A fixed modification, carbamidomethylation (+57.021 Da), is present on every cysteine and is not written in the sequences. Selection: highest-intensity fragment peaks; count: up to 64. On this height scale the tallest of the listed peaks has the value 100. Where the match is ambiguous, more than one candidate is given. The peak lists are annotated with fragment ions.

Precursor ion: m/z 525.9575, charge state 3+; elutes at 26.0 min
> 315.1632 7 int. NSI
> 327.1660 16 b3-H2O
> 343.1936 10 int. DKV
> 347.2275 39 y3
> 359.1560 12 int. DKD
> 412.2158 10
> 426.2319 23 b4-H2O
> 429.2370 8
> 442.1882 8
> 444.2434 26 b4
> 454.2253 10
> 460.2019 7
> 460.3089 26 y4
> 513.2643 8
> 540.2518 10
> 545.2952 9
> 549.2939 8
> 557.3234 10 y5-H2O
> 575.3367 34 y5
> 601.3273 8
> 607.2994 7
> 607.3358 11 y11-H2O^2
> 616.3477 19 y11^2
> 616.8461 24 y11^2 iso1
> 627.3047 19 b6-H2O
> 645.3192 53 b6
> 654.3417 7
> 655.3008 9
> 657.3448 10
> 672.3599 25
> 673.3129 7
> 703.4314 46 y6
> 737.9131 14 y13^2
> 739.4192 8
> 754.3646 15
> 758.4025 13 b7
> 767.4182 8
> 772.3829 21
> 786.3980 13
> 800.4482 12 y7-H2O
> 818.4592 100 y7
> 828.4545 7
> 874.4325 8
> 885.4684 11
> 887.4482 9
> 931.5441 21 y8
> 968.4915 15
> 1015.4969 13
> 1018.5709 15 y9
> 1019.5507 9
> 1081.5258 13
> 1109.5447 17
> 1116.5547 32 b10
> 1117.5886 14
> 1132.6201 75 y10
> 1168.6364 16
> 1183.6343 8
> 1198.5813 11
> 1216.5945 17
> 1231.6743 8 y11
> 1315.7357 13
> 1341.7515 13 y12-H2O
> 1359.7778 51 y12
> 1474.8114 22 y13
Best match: TDKVNSIDKDLTVK
Match confidence: confident
PTMs: none; Elemental formula: C67H118N18O25; Precursor mass error: -0.6 ppm; Share of listed intensity explained: 65%; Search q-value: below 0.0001; Precursor neutral mass: 1574.851 Da; Residues whose order the peaks leave open: T12-K14

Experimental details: Protein cleavage by trypsin. Instrument used: timsTOF Pro.